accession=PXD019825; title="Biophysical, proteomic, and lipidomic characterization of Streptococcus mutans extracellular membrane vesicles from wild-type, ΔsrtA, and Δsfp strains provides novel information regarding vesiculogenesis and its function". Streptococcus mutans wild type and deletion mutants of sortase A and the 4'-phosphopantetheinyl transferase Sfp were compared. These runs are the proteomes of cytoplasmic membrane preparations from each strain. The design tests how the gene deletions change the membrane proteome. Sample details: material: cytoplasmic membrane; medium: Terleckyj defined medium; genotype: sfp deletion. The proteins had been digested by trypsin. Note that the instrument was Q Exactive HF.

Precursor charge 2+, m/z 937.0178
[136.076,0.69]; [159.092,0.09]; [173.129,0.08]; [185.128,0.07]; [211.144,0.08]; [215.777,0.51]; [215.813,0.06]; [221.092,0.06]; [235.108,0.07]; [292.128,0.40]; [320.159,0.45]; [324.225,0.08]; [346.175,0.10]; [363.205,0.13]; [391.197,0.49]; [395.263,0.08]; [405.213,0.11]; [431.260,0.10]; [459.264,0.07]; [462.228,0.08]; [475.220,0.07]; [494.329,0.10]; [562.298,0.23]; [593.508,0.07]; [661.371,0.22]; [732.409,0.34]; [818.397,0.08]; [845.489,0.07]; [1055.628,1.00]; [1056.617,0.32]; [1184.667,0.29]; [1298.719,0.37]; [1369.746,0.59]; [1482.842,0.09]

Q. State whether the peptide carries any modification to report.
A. No, none to report.

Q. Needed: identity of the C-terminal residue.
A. Lysine [K].

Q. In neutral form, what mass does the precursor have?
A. 1872.021 Da, where the mass equals 2 times (m/z − 1.00728).

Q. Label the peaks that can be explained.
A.
- 1055.63: y10
- 136.08: imm Y
- 1369.75: y13
- 391.20: b4
- 320.16: b3
- 292.13: GYA internal
- 1298.72: y12
- 732.41: y7
- 1184.67: y11
- 562.30: y5
- 661.37: y6
- 405.21: GYAI internal
- 494.33: PLIAV internal
- 431.26: y4
- 1482.84: y14
- 818.40: b8
- 324.23: PLI internal
- 395.26: PLIA internal
- 211.14: PL internal
- 845.49: y8
- 235.11: YA internal
- 185.13: AI internal
- 221.09: GY internal

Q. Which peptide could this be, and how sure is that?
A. VGYAIANEPLIAVMNAVK (prob. 99%)

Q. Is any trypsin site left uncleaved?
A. No site was missed.

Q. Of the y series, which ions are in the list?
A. y4, y5, y6, y7, y8, y10, y11, y12, y13 and y14.